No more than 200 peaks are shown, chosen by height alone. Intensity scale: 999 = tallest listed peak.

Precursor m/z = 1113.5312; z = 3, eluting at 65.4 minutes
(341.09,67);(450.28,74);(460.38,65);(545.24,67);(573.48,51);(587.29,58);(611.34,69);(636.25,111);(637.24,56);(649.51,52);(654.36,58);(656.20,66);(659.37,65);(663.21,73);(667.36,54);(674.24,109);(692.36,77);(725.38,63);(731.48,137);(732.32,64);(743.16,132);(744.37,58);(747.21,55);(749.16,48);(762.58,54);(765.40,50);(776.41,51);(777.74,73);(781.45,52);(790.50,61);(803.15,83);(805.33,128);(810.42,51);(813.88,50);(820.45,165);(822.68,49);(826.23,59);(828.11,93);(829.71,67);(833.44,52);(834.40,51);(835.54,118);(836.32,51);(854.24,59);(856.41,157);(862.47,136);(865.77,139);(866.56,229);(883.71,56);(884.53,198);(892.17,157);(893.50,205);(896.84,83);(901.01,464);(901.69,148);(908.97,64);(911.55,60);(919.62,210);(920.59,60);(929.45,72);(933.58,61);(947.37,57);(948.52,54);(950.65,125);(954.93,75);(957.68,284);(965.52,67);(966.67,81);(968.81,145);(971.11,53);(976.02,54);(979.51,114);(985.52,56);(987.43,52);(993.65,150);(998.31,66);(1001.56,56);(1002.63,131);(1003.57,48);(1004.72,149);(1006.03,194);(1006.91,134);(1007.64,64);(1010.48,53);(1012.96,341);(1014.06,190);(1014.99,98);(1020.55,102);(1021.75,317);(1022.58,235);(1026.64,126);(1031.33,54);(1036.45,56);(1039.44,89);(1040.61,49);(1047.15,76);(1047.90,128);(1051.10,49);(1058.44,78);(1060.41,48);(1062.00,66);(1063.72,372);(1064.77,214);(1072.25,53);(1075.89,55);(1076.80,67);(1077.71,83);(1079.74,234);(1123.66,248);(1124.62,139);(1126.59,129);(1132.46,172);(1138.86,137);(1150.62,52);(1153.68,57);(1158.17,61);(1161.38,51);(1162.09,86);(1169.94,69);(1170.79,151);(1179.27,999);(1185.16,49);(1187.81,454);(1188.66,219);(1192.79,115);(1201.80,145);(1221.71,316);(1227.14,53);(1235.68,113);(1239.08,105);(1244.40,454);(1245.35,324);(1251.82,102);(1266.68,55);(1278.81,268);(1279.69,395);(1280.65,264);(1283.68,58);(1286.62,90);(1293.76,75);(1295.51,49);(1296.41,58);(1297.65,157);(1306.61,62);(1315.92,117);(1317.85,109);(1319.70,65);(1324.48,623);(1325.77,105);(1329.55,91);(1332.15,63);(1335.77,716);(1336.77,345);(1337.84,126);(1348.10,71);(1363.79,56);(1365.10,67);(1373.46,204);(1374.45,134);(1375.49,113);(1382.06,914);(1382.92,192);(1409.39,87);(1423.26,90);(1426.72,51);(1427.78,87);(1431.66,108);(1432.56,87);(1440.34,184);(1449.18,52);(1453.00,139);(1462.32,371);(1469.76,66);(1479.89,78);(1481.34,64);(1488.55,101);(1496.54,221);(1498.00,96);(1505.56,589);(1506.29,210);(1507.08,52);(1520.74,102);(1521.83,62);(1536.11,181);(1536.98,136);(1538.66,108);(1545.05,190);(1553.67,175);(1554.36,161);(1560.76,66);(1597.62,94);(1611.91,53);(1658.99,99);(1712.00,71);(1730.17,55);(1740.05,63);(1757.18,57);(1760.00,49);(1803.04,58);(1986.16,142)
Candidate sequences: {"EAESC(+57.02)DC(+57.02)LQGFQIAH(+57.02)SLGGGTGSGMGTLLISK": "85%"}
PTMs: carbamidomethylation on C5, carbamidomethylation on C7 and carbamidomethylation on H15; Formula: C138H224N40O50S3; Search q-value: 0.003; Order not shown by the fragments: E1-E3, S4-C5, H15-L17, G20-T21, G22-S23, G26-T27, S31-K32
Matched peaks: 573.48 is y5+, 731.48 is y7+, 862.47 is y8+, 919.62 is y9+, 1063.72 is y11+, 1221.71 is y13+, 1278.81 is y14+, 1335.77 is y15+, 865.77 is y18++, 901.01 is y19++, 957.68 is y20++, 1021.75 is y21++, 1123.66 is y23++, 1187.81 is y24++, 1244.40 is y25++, 1324.48 is y26++, 1382.06 is y27++, 1505.56 is y29++, 692.36 is b6+, 965.52 is b8+, 1150.62 is b10+, 1297.65 is b11+, 1538.66 is b13+, 1002.63 is b17++, 1138.86 is b21++, 1239.08 is b24++, 1440.34 is b28++, 1553.67 is b30++, 1317.85 is y15-H2O+, 947.37 is b8-H2O+, 1132.46 is b10-H2O+, 1279.69 is b11-H2O+, 1520.74 is b13-H2O+, 993.65 is b17-H2O++, 1201.80 is b23-H2O++, 674.24 is b6-H2O+ or y6+, 732.32 is y7+ isotope, 920.59 is y9+ isotope, 1064.77 is y11+ isotope, 1280.65 is b11-H2O+ isotope, 1336.77 is y15+ isotope, 1521.83 is b13-H2O+ isotope

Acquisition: The sample was sourced from Euglena gracilis. The sample: strain: Z1; medium: Hutner's medium; material: flagellar fraction. Digestion was done with trypsin. Note that the data were acquired on LTQ Orbitrap Velos with CID fragmentation. Low-resolution MS/MS; allow 0.5 m/z on fragment masses.